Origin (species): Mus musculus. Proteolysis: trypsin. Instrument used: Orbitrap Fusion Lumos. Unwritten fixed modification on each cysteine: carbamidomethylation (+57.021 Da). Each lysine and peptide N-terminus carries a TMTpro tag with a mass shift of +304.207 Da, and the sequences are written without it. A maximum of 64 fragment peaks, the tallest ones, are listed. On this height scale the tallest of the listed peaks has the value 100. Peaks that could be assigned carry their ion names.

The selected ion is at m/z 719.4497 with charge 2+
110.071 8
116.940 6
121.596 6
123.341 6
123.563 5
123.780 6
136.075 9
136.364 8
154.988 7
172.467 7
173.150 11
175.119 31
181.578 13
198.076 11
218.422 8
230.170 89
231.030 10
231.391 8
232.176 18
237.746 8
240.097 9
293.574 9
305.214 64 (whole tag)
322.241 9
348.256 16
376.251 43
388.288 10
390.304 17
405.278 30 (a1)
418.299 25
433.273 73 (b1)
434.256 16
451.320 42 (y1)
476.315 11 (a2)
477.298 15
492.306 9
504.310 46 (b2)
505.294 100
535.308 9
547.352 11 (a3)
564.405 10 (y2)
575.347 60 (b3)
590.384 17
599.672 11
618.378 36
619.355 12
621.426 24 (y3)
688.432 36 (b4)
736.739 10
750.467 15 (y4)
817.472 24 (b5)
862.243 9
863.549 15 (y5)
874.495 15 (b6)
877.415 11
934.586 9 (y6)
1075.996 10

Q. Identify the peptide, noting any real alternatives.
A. QAALEGLK - 0.99